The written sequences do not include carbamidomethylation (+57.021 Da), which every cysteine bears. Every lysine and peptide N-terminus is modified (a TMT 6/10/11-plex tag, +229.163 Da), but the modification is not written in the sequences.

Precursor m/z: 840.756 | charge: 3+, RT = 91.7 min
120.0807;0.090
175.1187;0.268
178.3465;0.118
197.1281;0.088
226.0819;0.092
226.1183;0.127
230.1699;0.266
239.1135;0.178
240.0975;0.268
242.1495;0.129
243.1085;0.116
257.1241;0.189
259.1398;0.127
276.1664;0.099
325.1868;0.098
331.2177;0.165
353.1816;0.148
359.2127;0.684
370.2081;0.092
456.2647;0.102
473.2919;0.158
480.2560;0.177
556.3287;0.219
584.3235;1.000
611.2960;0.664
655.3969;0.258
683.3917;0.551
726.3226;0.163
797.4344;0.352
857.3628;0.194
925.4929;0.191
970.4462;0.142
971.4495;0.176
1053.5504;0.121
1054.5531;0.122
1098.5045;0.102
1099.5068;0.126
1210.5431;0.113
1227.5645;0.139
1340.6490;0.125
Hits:
1. EPQVNQQQLQQLMDMGFTR | 99%
Mods: only the fixed ones
Calculated mass: 2519.2464 Da
Explained intensity: 81%
Bonds covered: 15 of 18
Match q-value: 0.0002
Measured neutral mass: 2519.246 Da
Residues whose order the peaks leave open: Q8-Q10, G16-F17
Fragment assignments: 584.3235: b3 | 359.2127: b1 | 611.2960: y5 | 683.3917: b4 | 797.4344: b5 | 175.1187: y1 | 230.1699: whole tag | 655.3969: a4 | 556.3287: a3 | 857.3628: y7 | 925.4929: b6 | 257.1241: internal-QQ | 480.2560: y4 | 331.2177: a1 | 726.3226: y6 | 970.4462: y8 | 242.1495: internal-QL | 259.1398: y2-NH3 | 226.1183: internal-PQ | 1099.5068: y9 13C | 1054.5531: b7 13C | 1053.5504: b7 | 243.1085: internal-NQ | 456.2647: b2 | 1098.5045: y9 | 276.1664: y2 | 325.1868: internal-PQV | 370.2081: internal-QQL | 120.0807: imm F

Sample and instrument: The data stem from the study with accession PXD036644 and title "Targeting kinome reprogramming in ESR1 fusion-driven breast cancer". Species listed for the study: Homo sapiens and Mus musculus. The study profiles proteome, phosphoproteome and enriched kinome of estrogen receptor-positive breast cancer patient-derived xenograft tumors, including ESR1 fusion-driven models, to find kinase reprogramming that could be targeted. Tumors were compared in multiplexed TMT experiments with deep fractionation and by targeted kinobead assays. Recorded for this sample: material: patient-derived xenograft tumor; clinical group: ER-positive breast cancer; fraction: 05. Digest: trypsin. Instrument = LTQ Orbitrap; fragmentation = HCD.